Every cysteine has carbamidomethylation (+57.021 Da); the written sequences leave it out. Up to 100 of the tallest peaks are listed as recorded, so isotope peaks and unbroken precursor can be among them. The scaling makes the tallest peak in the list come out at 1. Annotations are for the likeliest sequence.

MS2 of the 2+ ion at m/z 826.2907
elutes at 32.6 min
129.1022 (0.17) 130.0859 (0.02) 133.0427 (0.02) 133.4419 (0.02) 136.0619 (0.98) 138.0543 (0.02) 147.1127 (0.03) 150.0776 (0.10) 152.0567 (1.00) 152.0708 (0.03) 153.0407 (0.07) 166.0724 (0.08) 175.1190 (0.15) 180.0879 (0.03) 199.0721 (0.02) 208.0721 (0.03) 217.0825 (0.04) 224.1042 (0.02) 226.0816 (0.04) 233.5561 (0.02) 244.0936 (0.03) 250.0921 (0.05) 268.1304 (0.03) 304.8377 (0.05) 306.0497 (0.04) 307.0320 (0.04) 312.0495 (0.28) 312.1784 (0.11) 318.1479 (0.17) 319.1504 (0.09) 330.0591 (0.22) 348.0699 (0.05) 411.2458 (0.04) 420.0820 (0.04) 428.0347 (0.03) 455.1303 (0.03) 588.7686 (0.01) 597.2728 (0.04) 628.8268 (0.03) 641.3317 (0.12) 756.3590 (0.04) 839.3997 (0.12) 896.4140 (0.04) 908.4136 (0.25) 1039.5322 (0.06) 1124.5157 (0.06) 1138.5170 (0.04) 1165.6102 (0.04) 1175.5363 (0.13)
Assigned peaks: 175.1190 y1, 312.1784 y2, 411.2458 y3, 641.3317 y5, 756.3590 y6, 839.3997 y7-98, 1124.5157 y10-98, 199.0721 b2-64
Assignment: DM[+15.9949]S[+79.9663]PTST[+79.9663]DTEVHR, likely / DM[+15.9949]S[+79.9663]PTS[+79.9663]TDTEVHR, unlikely / DM[+15.9949]S[+79.9663]PT[+79.9663]STDTEVHR, unlikely
The site of the modification is ambiguous.
Protein match: AHNAK nucleoprotein 2 (Ahnak2, A0A7N9VR94)
Protein positions: 284-296
Protein's organism: Mus musculus
Precursor neutral mass: 1650.567 Da

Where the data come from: The sample material stems from Mus musculus. Protein cleavage by trypsin. Acquired on Q Exactive HF.